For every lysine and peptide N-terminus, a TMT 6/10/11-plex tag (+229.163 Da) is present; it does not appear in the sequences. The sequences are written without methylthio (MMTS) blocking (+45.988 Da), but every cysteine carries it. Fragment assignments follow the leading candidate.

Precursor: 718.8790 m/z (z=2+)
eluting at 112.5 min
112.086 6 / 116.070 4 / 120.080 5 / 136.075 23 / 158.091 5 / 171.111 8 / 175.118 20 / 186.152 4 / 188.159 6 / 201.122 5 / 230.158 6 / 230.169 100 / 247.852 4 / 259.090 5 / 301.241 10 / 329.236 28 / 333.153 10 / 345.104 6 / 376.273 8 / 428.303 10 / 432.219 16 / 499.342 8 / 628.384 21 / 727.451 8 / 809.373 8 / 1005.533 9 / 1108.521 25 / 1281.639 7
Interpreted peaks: Imm-R-17 112.09, Imm-Y 136.08, y1-17 158.09, int. VA 171.11, y1 175.12, tag ion 230.17, a1 301.24, b1 329.24, b2 428.30, y3 432.22, b3 499.34, b4 628.38, b5 727.45, y6 809.37, b7 1005.53, y9 1108.52
Peptide: VVAEVYDQER 99%
PTMs: only the fixed ones; Chemical formula: C60[13C]4H102N15[15N]O21; Calculated monoisotopic mass: 1435.7510 Da; Matched intensity: 81%; Cleavages seen: 7 of 9; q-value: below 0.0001; Precursor neutral mass: 1435.743 Da

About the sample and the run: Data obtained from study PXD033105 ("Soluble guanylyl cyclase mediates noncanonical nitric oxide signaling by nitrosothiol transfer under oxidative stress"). Species in the dataset: Mus musculus and Rattus norvegicus. Proteins digested with trypsin, TMT 10-plex labelled, pooled, high-pH RP fractionated; biotinylated (formerly S-nitrosated) peptides enriched by avidin affinity; nano-LC C18 on Orbitrap, data-dependent CID MS/MS. The sample was digested using trypsin. Mass spectrometer used: Q Exactive HF.